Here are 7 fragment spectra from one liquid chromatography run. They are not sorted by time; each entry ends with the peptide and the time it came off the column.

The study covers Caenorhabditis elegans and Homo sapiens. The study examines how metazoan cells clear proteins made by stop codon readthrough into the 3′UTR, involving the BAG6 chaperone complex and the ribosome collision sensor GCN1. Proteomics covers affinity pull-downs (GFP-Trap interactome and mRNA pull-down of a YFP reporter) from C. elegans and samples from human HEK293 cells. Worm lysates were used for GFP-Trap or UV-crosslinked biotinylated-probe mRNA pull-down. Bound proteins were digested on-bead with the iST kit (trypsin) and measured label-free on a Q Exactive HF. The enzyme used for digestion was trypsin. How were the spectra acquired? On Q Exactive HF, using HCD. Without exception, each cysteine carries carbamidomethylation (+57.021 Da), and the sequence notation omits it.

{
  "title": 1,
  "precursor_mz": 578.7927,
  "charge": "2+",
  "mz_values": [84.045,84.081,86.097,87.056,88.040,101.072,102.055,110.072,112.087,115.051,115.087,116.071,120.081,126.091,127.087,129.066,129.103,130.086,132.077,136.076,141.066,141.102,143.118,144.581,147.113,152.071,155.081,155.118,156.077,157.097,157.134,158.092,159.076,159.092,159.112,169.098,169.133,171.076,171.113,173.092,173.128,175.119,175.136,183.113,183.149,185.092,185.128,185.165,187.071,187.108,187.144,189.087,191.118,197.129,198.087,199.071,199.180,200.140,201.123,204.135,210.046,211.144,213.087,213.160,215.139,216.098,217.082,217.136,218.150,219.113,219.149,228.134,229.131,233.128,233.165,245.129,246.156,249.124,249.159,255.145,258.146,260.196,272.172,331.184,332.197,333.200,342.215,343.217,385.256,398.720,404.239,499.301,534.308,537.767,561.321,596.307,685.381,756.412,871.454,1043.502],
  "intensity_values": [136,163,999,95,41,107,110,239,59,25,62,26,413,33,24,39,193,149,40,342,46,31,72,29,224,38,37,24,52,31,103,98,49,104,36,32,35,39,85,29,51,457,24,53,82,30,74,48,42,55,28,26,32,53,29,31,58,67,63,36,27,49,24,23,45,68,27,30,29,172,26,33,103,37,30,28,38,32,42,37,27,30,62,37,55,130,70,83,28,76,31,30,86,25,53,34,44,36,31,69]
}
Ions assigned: 175.119 = y1, 272.172 = y2, 385.256 = y3, 499.301 = y4, 685.381 = y5, 756.412 = y6, 871.454 = y7, 1043.502 = y9, 171.113 = b2, 158.092 = y1-NH3, 255.145 = y2-NH3, 143.118 = a2, 258.146 = a3, 86.097 = immonium L/I, 87.056 = immonium N, 88.040 = immonium D, 112.087 = immonium R-NH3, 159.092 = immonium W
Interpretation: IGDDAWNLPR, 99%
Recorded at 96.3 min

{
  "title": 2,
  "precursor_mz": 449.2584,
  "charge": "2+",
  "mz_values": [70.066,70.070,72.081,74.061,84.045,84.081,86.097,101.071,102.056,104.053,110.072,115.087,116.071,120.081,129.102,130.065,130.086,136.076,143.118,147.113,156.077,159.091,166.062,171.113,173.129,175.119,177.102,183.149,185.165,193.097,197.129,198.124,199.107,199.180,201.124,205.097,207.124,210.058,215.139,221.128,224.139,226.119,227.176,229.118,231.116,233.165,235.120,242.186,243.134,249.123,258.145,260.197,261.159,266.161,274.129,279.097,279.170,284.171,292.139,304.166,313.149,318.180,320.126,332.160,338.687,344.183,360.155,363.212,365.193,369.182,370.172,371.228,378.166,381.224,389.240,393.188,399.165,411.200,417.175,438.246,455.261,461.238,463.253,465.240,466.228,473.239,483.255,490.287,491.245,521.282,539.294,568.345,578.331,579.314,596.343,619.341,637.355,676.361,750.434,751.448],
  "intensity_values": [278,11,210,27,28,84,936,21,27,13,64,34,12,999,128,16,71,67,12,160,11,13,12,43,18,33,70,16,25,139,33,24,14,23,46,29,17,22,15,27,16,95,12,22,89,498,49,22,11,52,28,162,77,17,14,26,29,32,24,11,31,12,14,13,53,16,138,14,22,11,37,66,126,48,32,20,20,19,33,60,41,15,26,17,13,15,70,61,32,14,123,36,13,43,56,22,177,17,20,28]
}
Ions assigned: 147.113 = y1, 260.197 = y2, 389.240 = y3, 490.287 = y4, 637.355 = y5, 750.434 = y6, 261.159 = b2, 129.102 = y1-H2O, 130.086 = y1-NH3, 242.186 = y2-H2O, 371.228 = y3-H2O, 619.341 = y5-H2O, 233.165 = a2, 215.139 = internal EI-CO, 221.128 = internal FT-CO, 243.134 = internal EI, 249.123 = internal FT, 344.183 = internal TEI, 360.155 = internal FTE-H2O, 378.166 = internal FTE, 74.061 = immonium T, 84.045 = immonium E-H2O, 84.081 = immonium K-NH3, 86.097 = immonium L/I, 102.056 = immonium E, 120.081 = immonium F
Interpretation: FIFTEIK, 99%
Recorded at 108.9 min

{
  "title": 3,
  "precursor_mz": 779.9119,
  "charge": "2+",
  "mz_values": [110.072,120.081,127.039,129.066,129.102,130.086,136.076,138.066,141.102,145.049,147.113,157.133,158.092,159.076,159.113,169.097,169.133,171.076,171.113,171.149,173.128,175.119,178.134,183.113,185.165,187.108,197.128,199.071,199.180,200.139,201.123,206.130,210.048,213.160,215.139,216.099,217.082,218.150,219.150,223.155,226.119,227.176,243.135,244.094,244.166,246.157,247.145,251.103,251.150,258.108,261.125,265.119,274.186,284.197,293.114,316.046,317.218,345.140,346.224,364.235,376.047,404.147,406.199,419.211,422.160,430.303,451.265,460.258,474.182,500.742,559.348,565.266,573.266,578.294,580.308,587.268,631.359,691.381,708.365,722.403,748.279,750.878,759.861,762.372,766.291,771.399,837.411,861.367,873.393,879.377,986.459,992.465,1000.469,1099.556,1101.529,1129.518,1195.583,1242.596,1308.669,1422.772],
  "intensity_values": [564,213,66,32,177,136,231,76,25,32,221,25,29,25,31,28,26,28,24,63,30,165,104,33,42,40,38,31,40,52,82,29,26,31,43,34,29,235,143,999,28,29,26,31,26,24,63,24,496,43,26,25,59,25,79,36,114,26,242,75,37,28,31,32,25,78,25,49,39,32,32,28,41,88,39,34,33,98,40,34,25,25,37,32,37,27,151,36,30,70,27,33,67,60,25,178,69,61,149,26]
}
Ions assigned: 147.113 = y1, 218.150 = y2, 317.218 = y3, 430.303 = y4, 559.348 = y5, 722.403 = y6, 1195.583 = y10, 1308.669 = y11, 251.150 = b2, 364.235 = b3, 451.265 = b4, 580.308 = b5, 708.365 = b6, 837.411 = b7, 419.211 = b7++, 1000.469 = b8, 500.742 = b8++, 1129.518 = b9, 565.266 = b9++, 1242.596 = b10, 129.102 = y1-H2O, 130.086 = y1-NH3, 200.139 = y2-H2O, 201.123 = y2-NH3, 346.224 = b3-H2O, 223.155 = a2, 1101.529 = a9, 771.399 = parent-NH3++, 171.113 = internal VA, 185.165 = internal IV-CO, 199.071 = internal SE-H2O, 199.180 = internal IL-CO, 213.160 = internal IV, 215.139 = internal EI-CO, 217.082 = internal SE, 227.176 = internal IL, 243.135 = internal EI, 258.108 = internal EQ, 265.119 = internal EY-CO, 284.197 = internal IVA, 293.114 = internal EY, 345.140 = internal SEQ, 406.199 = internal YEI, 474.182 = internal SEQE, 110.072 = immonium H, 136.076 = immonium Y
Interpretation: HILSEQEYEIVAK, 99%
Recorded at 84.5 min

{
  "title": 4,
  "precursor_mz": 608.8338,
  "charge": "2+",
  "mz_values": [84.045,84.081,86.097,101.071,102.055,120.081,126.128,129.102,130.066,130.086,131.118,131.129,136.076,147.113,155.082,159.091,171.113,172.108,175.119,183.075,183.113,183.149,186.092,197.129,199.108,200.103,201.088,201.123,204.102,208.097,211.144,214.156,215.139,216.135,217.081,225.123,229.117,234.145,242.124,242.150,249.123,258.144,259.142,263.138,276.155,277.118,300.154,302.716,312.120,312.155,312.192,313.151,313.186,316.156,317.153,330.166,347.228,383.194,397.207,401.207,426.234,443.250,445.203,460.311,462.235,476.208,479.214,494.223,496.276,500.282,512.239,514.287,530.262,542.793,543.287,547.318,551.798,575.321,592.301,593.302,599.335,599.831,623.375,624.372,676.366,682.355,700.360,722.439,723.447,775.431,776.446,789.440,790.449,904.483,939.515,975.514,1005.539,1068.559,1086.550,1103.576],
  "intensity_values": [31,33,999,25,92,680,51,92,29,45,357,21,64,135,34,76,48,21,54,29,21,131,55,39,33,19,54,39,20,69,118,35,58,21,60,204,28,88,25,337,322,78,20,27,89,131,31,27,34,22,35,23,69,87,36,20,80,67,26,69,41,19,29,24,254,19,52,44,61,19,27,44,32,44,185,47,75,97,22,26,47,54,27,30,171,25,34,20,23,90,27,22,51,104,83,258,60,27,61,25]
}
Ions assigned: 147.113 = y1, 276.155 = y2, 462.235 = y3, 575.321 = y4, 676.366 = y5, 775.431 = y6, 904.483 = y7, 975.514 = y8, 1103.576 = y9, 242.150 = b2, 313.186 = b3, 129.102 = y1-H2O, 130.086 = y1-NH3, 258.144 = y2-H2O, 445.203 = y3-NH3, 1086.550 = y9-NH3, 543.287 = y9-H2O++, 225.123 = b2-NH3, 214.156 = a2, 599.831 = parent-H2O++, 172.108 = internal QA-CO, 183.075 = internal AE-H2O, 183.113 = internal VT-H2O, 197.129 = internal TL-H2O, 200.103 = internal QA, 201.088 = internal AE, 201.123 = internal VT, 215.139 = internal TL, 229.117 = internal EV, 300.154 = internal AEV, 312.155 = internal EVT-H2O, 330.166 = internal EVT, 443.250 = internal EVTL, 530.262 = internal TLWE, 84.045 = immonium E-H2O, 84.081 = immonium K-NH3, 86.097 = immonium L/I, 101.071 = immonium Q, 102.055 = immonium E, 159.091 = immonium W
Interpretation: IQAEVTLWEK, 99%
Recorded at 102.5 min

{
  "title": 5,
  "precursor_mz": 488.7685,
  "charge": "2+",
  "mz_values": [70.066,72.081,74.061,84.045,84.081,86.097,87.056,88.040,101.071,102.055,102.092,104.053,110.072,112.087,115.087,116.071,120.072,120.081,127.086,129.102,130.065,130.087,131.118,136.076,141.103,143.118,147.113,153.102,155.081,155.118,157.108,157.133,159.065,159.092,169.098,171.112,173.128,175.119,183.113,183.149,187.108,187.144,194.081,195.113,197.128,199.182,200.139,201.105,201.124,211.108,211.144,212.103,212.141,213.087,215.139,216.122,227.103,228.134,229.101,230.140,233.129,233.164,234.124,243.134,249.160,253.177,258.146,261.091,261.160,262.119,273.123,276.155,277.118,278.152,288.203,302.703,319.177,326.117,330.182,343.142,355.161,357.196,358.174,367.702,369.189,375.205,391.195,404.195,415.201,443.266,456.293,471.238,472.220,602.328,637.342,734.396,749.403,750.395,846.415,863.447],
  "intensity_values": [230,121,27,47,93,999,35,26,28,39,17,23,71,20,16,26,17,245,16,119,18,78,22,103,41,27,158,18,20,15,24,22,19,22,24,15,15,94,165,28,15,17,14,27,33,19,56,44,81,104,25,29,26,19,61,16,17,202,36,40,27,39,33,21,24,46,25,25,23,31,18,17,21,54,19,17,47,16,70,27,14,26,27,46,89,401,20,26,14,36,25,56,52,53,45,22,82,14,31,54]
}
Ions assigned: 147.113 = y1, 278.152 = y2, 749.403 = y6, 863.447 = y7, 228.134 = b2, 375.205 = b3, 602.328 = b5, 129.102 = y1-H2O, 130.087 = y1-NH3, 471.238 = y4-H2O, 472.220 = y4-NH3, 846.415 = y7-NH3, 211.108 = b2-NH3, 357.196 = b3-H2O, 358.174 = b3-NH3, 200.139 = a2, 201.105 = internal PM-CO, 212.103 = internal NP, 229.101 = internal PM, 233.164 = internal FL-CO, 234.124 = internal NF-CO, 261.160 = internal FL, 262.119 = internal NF, 343.142 = internal NPM, 70.066 = immonium P, 84.081 = immonium K-NH3, 86.097 = immonium L/I, 87.056 = immonium N, 104.053 = immonium M, 120.081 = immonium F
Interpretation: LNFLNPMK, 99%
Recorded at 109.3 min

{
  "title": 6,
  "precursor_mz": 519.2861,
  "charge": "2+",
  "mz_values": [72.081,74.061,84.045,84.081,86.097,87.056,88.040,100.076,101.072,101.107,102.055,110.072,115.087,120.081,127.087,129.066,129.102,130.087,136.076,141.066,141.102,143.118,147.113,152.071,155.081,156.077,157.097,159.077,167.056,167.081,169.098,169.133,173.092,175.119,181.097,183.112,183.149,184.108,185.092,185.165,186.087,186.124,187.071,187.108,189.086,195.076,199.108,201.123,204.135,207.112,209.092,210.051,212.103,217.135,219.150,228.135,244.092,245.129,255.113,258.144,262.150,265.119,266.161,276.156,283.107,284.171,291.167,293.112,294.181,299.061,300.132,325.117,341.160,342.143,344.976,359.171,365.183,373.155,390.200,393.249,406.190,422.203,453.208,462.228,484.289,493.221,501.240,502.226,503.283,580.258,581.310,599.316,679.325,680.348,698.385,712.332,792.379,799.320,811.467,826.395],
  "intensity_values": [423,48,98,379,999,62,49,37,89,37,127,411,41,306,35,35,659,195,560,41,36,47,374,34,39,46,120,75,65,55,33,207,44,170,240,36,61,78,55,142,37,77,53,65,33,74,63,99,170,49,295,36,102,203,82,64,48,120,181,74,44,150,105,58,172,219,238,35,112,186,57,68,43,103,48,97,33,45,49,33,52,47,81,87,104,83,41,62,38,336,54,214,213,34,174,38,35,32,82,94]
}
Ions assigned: 147.113 = y1, 284.171 = y2, 484.289 = y4, 599.316 = y5, 698.385 = y6, 811.467 = y7, 129.102 = y1-H2O, 130.087 = y1-NH3, 266.161 = y2-H2O, 581.310 = y5-H2O, 209.092 = b2-H2O, 102.055 = a1, 199.108 = a2, 453.208 = internal DSLH, 72.081 = immonium V, 84.045 = immonium E-H2O, 84.081 = immonium K-NH3, 86.097 = immonium L/I, 88.040 = immonium D, 101.107 = immonium K, 110.072 = immonium H
Interpretation: EPIVDSLHK, 99%
Recorded at 51.4 min

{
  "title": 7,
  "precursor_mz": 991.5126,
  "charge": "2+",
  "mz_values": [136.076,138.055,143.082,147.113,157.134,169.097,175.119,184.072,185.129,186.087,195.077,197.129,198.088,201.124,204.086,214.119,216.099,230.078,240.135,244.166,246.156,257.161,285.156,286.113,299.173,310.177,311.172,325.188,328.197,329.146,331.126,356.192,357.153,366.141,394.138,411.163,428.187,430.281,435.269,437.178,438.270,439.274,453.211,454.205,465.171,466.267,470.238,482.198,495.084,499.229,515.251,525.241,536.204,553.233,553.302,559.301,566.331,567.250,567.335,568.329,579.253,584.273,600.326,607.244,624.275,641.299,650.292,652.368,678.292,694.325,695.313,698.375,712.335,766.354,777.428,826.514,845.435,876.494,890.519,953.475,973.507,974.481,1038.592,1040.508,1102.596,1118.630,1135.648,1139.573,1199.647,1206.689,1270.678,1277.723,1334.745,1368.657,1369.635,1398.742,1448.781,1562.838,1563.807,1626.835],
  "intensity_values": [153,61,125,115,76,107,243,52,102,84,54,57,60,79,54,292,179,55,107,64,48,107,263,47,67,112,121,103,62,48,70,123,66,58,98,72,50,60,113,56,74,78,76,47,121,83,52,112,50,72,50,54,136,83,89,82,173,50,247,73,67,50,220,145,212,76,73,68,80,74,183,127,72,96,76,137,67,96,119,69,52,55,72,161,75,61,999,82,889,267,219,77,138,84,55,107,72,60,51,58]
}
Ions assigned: 175.119 = y1, 246.156 = y2, 430.281 = y4, 777.428 = y7, 890.519 = y8, 1102.596 = y10, 1199.647 = y11, 600.326 = y11++, 1270.678 = y12, 1398.742 = y14, 1626.835 = y16, 143.082 = b2, 214.119 = b3, 285.156 = b4, 356.192 = b5, 470.238 = b6, 584.273 = b7, 641.299 = b8, 712.335 = b9, 826.514 = y8-CH4SO, 1038.592 = y10-CH4SO, 1135.648 = y11-CH4SO, 568.329 = y11-CH4SO++, 1206.689 = y12-CH4SO, 1277.723 = y13-CH4SO, 1334.745 = y14-CH4SO, 1448.781 = y15-CH4SO, 1562.838 = y16-CH4SO, 453.211 = b6-NH3, 567.250 = b7-NH3, 624.275 = b8-NH3, 694.325 = b9-H2O, 695.313 = b9-NH3, 766.354 = b10-NH3, 257.161 = a4, 328.197 = a5, 240.135 = internal AAP, 286.113 = internal NNG, 357.153 = internal ANNG
Interpretation: AAAAANNGAAPPDLSLM[+15.9949]ALAR, 99%
Recorded at 121.8 min